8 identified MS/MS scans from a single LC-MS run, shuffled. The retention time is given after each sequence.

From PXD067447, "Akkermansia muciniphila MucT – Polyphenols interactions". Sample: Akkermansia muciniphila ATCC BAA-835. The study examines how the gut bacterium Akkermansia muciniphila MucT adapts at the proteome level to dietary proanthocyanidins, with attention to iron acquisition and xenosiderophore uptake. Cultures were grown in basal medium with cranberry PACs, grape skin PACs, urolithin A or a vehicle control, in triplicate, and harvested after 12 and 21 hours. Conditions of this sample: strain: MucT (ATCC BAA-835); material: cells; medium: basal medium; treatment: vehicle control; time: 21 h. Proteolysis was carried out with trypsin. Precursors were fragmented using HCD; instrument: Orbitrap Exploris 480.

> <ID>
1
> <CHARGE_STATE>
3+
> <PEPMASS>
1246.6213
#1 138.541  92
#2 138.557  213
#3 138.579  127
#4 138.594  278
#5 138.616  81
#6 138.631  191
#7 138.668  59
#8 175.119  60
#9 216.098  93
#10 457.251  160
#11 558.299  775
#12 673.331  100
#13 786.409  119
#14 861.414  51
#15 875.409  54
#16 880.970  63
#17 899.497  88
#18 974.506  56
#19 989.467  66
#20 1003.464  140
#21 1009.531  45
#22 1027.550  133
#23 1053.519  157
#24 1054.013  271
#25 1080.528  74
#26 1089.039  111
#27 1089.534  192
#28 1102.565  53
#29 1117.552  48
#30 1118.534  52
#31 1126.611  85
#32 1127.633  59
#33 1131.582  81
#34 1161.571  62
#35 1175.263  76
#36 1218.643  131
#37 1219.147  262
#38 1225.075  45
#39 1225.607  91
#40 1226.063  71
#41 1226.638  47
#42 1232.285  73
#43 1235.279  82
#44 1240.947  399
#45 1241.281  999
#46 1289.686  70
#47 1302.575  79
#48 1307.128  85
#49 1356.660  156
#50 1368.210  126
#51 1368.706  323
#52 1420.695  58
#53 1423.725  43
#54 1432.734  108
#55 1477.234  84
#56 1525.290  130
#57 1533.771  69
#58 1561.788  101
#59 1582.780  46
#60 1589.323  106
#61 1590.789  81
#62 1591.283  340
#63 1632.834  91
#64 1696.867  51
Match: NTMSQGAGKQPSDRYVAWKAGSQYVQLLDTPANR
Confidence: 0.99
Fragment annotation:
175.119: y1
216.098: b2
457.251: y4
558.299: y5
673.331: y6
786.409: y7
875.409: b9
880.970: y16^2+
899.497: y8
989.467: b18^2+
1003.464: b10
1009.531: y18^2+
1027.550: y9
1053.519: b19^2+
1054.013: b19^2+ iso1
1080.528: b20-17^2+
1089.039: b20^2+
1089.534: b20^2+ iso1
1117.552: b21^2+
1126.611: y10
1131.582: y20-18^2+
1218.643: y21^2+
1219.147: y21^2+ iso1
1225.075: b23^2+
1240.947: prec-17^3+
1241.281: prec-17^3+ iso1
1289.686: y11
1302.575: b13
1368.210: y24^2+
1368.706: y24^2+ iso1
1423.725: y25-17^2+
1561.788: y14
1590.789: b29^2+
1632.834: y15
Eluted at 29.8 min

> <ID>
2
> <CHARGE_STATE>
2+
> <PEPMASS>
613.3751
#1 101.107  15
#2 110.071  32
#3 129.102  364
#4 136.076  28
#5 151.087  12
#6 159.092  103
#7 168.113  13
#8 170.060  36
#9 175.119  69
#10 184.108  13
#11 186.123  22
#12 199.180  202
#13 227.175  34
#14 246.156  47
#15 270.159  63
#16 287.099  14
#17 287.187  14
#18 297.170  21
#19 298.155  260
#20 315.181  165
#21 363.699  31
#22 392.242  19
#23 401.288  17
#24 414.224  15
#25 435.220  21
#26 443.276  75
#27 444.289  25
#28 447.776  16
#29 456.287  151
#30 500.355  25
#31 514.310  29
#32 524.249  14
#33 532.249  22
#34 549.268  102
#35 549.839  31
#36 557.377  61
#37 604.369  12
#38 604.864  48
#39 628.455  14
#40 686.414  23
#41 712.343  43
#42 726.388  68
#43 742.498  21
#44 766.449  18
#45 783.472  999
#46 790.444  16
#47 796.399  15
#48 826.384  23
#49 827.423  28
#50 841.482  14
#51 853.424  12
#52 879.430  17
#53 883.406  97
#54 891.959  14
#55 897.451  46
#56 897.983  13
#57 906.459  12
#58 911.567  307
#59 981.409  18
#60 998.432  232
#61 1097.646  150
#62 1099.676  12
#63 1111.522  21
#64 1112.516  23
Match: KWKPELGVIR
Confidence: 0.99
Fragment annotation:
101.107: a1
159.092: Imm-W
175.119: y1
287.187: a2
297.170: b2-18
298.155: b2-17
315.181: b2
392.242: y7^2+
443.276: b3
444.289: y4
447.776: y8-17^2+
456.287: y8^2+
557.377: y5
604.369: prec-18^2+
604.864: prec-17^2+
686.414: y6
766.449: y7-17
783.472: y7
911.567: y8
1097.646: y9
Likely interfering peptide: LIDGNYPNYR [z=2] - b2 227.175, y5 712.343, y6 826.384, y7 883.406, y8 998.432, y9 1111.522
Eluted at 20.5 min

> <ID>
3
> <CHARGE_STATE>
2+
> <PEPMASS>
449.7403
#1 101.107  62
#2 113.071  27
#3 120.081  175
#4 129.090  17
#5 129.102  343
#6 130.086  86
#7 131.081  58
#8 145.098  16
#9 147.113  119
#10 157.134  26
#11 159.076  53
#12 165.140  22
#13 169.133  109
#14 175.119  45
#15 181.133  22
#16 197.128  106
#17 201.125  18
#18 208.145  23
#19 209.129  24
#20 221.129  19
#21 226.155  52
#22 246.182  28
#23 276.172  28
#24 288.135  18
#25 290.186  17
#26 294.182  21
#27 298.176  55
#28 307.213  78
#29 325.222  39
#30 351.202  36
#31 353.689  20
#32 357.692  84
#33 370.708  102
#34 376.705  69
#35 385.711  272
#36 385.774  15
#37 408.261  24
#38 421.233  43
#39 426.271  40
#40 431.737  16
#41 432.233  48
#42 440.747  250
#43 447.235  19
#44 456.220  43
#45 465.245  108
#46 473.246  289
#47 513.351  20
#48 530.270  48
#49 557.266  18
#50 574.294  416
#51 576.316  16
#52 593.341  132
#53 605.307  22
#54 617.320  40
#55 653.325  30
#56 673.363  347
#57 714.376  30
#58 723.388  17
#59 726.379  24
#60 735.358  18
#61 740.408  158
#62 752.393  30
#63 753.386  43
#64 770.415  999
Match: GTFKNGFK
Confidence: 0.90
Fragment annotation:
101.107: Imm-K
120.081: Imm-F
129.102: y1-18
130.086: y1-17
131.081: a2
147.113: y1
159.076: b2
276.172: y2-18
288.135: b3-18
294.182: y2
351.202: y3
370.708: y6^2+
421.233: y7^2+
447.235: y4-18
465.245: y4
530.270: b5-18
576.316: y5-17
593.341: y5
605.307: b6
723.388: y6-17
740.408: y6
Eluted at 10.9 min

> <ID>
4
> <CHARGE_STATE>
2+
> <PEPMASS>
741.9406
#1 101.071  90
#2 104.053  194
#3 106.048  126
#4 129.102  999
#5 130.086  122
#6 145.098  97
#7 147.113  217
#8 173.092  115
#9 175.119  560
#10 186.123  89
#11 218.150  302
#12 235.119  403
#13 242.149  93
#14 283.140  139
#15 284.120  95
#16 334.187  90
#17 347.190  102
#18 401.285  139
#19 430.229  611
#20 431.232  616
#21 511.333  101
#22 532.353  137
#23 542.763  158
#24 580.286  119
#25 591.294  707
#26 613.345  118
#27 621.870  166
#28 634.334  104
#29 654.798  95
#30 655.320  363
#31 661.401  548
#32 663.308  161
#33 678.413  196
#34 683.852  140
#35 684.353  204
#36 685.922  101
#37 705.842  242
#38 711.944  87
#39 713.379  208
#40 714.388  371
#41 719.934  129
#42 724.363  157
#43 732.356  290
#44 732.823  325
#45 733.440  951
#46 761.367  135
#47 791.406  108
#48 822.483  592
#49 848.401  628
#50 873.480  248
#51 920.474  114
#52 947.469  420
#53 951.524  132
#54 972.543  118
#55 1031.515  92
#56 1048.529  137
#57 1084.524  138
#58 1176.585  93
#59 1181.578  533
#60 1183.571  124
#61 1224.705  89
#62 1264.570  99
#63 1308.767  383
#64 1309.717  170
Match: IQLRVPDEKTKR
Confidence: 0.99
Fragment annotation:
101.071: Imm-Q
175.119: y1
242.149: b2
511.333: b4
532.353: y4
661.401: y5
733.440: prec-17^2+
822.483: b7
873.480: y7
951.524: b8
972.543: y8
1224.705: y10-17
1308.767: b11
Eluted at 12.3 min

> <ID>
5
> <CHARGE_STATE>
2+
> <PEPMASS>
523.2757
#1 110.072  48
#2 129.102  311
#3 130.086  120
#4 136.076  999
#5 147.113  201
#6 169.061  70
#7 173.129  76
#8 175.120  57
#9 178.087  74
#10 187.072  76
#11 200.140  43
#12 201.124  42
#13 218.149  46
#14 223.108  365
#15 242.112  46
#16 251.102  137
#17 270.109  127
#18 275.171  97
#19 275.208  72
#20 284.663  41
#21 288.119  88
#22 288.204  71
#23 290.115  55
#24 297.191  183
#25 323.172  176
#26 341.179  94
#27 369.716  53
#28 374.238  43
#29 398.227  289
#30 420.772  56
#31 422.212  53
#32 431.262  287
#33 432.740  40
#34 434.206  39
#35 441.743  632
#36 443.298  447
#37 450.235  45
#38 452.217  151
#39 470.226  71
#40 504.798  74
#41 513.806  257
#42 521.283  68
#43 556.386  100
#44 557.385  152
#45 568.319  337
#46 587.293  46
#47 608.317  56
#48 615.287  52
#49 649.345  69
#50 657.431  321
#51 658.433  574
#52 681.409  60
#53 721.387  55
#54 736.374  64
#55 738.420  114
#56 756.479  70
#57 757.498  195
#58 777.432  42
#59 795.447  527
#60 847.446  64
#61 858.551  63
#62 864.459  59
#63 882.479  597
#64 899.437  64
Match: YSGGLHGVGAK
Confidence: 0.99
Fragment annotation:
110.072: Imm-H
129.102: y1-18
130.086: y1-17
136.076: Imm-Y
147.113: y1
200.140: y2-18
201.124: y2-17
218.149: y2
223.108: a2
251.102: b2
275.171: y3
284.663: y6^2+
290.115: b3-18
369.716: y8^2+
374.238: y4
398.227: y9^2+
431.262: y5
432.740: y10-18^2+
441.743: y10^2+
568.319: y6
587.293: a6
615.287: b6
681.409: y7
738.420: y8
795.447: y9
882.479: y10
899.437: b10
Eluted at 10.3 min

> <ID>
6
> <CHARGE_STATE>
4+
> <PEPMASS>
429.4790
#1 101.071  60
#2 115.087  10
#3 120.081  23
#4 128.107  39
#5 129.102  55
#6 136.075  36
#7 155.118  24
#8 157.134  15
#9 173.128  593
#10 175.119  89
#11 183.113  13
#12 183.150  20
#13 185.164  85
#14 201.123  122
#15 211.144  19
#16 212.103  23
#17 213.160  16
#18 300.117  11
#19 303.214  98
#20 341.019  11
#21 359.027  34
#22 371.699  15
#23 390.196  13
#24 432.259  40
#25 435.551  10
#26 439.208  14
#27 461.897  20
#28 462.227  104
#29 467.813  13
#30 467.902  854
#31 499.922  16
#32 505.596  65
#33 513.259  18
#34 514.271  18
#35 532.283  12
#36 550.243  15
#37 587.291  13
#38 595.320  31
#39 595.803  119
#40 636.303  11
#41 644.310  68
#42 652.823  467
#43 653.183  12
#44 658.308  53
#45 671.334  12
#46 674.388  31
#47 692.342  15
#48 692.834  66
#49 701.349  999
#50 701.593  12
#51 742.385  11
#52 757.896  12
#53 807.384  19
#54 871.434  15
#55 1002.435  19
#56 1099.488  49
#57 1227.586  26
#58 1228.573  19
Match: TVLPNYREFYEKR
Confidence: 0.99
Fragment annotation:
120.081: Imm-F
136.075: Imm-Y
173.128: a2
175.119: y1
183.113: b2-18
183.150: internal LP-28
185.164: internal VL-28
201.123: b2
211.144: internal LP
212.103: internal PN
213.160: internal VL
303.214: y2
371.699: y5^2+
432.259: y3
435.551: y9^3+
467.902: y10^3+
505.596: y11^3+
514.271: y7^2+
587.291: y8-17^2+
595.320: y4
595.803: y8^2+
644.310: y9-17^2+
652.823: y9^2+
671.334: b6-17
692.342: y10-18^2+
692.834: y10-17^2+
701.349: y10^2+
742.385: y5
757.896: y11^2+
871.434: y6
Eluted at 24.7 min

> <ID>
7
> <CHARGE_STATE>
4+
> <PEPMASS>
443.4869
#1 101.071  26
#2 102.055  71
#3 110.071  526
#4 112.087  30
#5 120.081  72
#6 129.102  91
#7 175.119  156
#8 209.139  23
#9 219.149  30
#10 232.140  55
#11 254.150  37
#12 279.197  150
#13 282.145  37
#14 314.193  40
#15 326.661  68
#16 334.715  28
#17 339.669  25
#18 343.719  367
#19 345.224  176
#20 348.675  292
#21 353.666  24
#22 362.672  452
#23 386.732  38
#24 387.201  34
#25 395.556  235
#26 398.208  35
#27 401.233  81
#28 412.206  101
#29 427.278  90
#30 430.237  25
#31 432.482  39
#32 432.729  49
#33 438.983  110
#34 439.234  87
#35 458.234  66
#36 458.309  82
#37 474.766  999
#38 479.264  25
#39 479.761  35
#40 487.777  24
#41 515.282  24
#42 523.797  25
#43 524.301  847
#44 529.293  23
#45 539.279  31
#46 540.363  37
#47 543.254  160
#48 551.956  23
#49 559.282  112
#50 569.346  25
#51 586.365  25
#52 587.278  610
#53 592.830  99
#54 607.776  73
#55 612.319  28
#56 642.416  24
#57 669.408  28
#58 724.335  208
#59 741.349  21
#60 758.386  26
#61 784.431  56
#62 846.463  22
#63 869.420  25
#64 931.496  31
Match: TREAEHVFDELLRR
Confidence: 0.99
Fragment annotation:
102.055: Imm-E
110.071: Imm-H
112.087: Imm-R-17
120.081: Imm-F
175.119: y1
279.197: y4^2+
314.193: y2-17
334.715: y5-18^2+
343.719: y5^2+
353.666: b6-18^2+
362.672: b6^2+
387.201: b3
395.556: y9^3+
401.233: y6^2+
412.206: b7^2+
427.278: y3-17
430.237: a4
438.983: prec-18^4+
439.234: prec-17^4+
458.234: b4
474.766: y7^2+
524.301: y8^2+
540.363: y4-17
543.254: b9^2+
559.282: a5
587.278: b5
592.830: y9^2+
607.776: b10^2+
669.408: y5-17
724.335: b6
784.431: y6-17
931.496: y7-17
Eluted at 27.6 min

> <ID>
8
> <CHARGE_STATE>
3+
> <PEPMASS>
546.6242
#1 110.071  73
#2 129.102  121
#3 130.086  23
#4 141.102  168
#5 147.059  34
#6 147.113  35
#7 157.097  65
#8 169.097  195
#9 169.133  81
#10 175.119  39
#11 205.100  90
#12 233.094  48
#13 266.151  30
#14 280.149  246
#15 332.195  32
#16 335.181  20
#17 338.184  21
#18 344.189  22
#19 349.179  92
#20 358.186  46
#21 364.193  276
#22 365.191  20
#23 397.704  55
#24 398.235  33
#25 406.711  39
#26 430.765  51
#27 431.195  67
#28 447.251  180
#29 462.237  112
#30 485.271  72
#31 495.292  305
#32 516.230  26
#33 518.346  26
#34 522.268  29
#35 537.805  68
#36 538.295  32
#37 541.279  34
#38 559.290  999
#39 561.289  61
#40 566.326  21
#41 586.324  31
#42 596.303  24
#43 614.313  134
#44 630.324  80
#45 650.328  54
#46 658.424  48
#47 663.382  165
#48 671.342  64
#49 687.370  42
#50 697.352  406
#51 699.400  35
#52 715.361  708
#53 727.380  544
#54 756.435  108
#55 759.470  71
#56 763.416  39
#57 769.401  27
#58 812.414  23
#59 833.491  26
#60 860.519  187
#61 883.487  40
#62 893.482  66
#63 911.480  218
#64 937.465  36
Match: KADGLETPVPAPPAM(+15.99)K
Confidence: 0.99
Fragment annotation:
129.102: y1-18
130.086: y1-17
141.102: internal PA-28
147.113: y1
169.097: internal PA
266.151: internal PAP
280.149: y5^2+
332.195: y7-64^2+
349.179: b7-18^2+
358.186: b7^2+
364.193: y7^2+
397.704: b8-18^2+
406.711: b8^2+
462.237: y4
485.271: b5
495.292: y5-64
559.290: y5
566.326: y6-64
596.303: b6-18
614.313: b6
630.324: y6
663.382: y7-64
687.370: a7
697.352: b7-18
715.361: b7
727.380: y7
812.414: b8
883.487: a9
911.480: b9
Eluted at 17.4 min